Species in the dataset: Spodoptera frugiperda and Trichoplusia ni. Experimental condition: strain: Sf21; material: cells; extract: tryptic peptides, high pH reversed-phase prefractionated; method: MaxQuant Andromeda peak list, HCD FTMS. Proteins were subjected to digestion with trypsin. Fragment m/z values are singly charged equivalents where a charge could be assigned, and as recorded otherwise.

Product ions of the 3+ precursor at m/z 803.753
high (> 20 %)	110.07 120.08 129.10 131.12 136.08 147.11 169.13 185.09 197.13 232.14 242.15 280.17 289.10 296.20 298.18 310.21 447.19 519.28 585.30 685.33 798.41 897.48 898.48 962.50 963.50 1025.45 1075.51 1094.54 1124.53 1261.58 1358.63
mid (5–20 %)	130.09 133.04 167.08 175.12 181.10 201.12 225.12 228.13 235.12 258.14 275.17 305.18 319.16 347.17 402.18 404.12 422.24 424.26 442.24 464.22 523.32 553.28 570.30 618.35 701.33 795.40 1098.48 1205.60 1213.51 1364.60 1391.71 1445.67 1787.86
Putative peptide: VPVLNVTGALSPHVDDTVTFN(+0.98)GR
Probability: 99%
Molecular formula: C106H169N29O35
Explained intensity: 41%
Cleavages seen: 13 of 22
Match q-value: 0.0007
Observed mass: 2408.237 Da
Residues whose order the peaks leave open: V1-P2, L4-N5, T7-L10, T17-F20
Peaks accounted for:
232.14	y2
197.13	b2
1358.63	y12
169.13	a2
242.15	GAL internal
120.08	F immonium
1124.53	y10
1025.45	y9
280.17	LSP-H2O internal
298.18	LSP internal
1261.58	y11
310.21	PVL internal
110.07	H immonium
296.20	b3
1787.86	y17
1445.67	y13
258.14	VTG internal
175.12	y1
795.40	y7
347.17	y3
424.26	PVLN internal
523.32	b5